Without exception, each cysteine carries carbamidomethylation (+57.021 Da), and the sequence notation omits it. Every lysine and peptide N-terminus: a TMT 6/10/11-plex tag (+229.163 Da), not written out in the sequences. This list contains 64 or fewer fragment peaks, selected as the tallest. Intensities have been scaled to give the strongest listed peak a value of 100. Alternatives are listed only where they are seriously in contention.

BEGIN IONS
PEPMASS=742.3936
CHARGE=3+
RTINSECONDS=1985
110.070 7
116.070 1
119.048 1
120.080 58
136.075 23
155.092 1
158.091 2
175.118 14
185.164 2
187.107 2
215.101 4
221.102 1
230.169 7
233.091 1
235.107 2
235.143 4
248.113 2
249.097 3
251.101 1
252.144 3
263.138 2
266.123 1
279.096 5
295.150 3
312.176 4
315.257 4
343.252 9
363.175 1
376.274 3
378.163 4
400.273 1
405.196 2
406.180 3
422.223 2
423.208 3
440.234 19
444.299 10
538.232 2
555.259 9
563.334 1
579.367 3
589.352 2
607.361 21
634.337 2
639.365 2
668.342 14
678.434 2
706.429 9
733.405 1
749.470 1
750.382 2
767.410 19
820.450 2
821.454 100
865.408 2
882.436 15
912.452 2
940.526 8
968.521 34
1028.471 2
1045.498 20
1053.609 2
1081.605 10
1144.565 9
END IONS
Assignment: ITYVDFLVYDVLDQHR (0.99)
Chemical formula: C101[13C]4H158N23[15N]O29; Theoretical neutral mass: 2224.1731 Da; Error: -6.3 ppm; Share of listed intensity explained: 92%; Bonds covered: 15 of 15; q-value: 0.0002; Measured neutral mass: 2224.159 Da; Order not shown by the fragments: none
Identified fragments:
175.118 → y1
312.176 → y2
440.234 → y3
555.259 → y4
668.342 → y5
767.410 → y6
882.436 → y7
1045.498 → y8
1144.565 → y9
343.252 → b1
444.299 → b2
607.361 → b3
706.429 → b4
821.454 → b5
968.521 → b6
1081.605 → b7
158.091 → y1-NH3
295.150 → y2-NH3
422.223 → y3-H2O
423.208 → y3-NH3
538.232 → y4-NH3
750.382 → y6-NH3
865.408 → y7-NH3
1028.471 → y8-NH3
589.352 → b3-H2O
315.257 → a1
579.367 → a3
678.434 → a4
940.526 → a6
1053.609 → a7
187.107 → int. VD-CO
215.101 → int. VD
235.143 → int. YV-CO
251.101 → int. YD-CO
263.138 → int. YV
266.123 → int. QH
279.096 → int. YD
378.163 → int. YVD
110.070 → imm. H
120.080 → imm. F
136.075 → imm. Y
230.169 → tag ion

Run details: Proteolysis was carried out with trypsin. Peptide fragmentation: HCD.